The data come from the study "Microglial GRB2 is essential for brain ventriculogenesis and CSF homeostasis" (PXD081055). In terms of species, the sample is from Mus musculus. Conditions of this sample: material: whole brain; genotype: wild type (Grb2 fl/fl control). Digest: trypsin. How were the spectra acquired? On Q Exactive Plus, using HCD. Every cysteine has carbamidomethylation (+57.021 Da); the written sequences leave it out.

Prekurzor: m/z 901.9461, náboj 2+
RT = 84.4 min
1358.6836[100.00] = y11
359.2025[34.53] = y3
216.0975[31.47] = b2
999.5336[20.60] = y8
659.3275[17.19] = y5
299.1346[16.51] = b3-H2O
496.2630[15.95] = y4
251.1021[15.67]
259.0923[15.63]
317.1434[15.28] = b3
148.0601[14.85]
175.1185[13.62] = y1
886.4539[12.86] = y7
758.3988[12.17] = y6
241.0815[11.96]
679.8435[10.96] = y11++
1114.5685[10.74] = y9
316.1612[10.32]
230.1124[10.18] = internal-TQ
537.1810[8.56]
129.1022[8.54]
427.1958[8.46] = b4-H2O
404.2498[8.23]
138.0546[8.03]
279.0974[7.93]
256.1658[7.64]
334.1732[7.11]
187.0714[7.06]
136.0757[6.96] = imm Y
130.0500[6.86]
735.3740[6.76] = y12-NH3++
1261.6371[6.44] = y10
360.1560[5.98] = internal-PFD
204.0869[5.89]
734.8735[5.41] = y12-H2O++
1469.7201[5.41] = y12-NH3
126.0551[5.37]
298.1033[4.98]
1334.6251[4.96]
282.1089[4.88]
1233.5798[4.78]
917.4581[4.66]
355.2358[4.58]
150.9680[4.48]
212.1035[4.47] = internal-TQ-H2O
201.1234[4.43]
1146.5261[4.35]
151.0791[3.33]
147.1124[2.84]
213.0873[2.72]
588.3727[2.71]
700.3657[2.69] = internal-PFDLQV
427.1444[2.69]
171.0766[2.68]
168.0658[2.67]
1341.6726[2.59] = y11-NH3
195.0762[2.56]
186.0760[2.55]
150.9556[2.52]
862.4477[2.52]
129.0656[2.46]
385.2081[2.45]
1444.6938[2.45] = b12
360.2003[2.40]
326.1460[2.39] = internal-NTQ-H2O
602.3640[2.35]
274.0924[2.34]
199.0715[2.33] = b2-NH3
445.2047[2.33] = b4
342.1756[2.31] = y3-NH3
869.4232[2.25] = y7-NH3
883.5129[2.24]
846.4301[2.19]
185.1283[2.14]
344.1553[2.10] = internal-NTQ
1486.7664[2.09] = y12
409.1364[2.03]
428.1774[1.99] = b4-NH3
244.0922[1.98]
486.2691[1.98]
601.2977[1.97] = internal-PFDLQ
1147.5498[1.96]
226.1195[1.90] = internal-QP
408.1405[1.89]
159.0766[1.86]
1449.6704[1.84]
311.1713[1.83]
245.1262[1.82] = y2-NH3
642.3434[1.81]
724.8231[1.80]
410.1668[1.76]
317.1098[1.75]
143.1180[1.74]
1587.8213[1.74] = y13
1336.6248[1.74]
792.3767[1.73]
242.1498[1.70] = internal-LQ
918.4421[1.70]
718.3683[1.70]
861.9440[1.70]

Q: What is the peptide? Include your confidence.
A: TNTQPFDLQVYHPSR (very strong, 99%)

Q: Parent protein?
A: Prolow-density lipoprotein receptor-related protein 1 (Lrp1, Q91ZX7), residues 1519 to 1533.